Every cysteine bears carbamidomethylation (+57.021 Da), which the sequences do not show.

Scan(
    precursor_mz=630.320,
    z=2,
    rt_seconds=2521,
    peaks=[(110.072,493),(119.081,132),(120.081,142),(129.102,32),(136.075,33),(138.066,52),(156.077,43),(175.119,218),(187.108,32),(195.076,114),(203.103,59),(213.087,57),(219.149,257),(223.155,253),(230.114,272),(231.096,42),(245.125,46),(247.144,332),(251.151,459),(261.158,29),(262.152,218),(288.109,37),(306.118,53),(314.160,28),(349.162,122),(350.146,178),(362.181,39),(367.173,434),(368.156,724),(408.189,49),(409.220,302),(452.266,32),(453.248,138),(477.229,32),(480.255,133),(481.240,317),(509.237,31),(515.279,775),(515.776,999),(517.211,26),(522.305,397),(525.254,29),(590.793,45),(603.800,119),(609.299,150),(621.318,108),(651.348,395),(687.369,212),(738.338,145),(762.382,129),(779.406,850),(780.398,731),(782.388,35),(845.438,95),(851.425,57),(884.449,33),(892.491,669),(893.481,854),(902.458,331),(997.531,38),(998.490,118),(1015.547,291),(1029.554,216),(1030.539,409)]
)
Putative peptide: TQ[+0.9840]HLQELFSR (confidence 70%) / TQHLQ[+0.9840]ELFSR (confidence 30%)
Localization is not certain.
Neutral mass: 1258.625 Da
Interpreted peaks, assuming the first: imm. H (110.072); imm. F (120.081); y1 (175.119); a2 (203.103); b2-18 (213.087); int(HL-28) (223.155); b2 (231.096); y2-17 (245.125); int(HL) (251.151); int(LF) (261.158); y2 (262.152); b3-18 (350.146); b3 (368.156); y3 (409.220); a4 (453.248); b4 (481.240); y8^2 (515.279); y8^2 iso1 (515.776); y4 (522.305); b5 (609.299); precursor-18^2 (621.318); y5 (651.348); b6 (738.338); y6-17 (762.382); y6 (779.406); b7 (851.425); y7 (892.491); b8 (998.490); y8 (1029.554)

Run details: Sampled organism(s): Homo sapiens. Digestion of the proteins employed trypsin. The peptide ions were fragmented by HCD.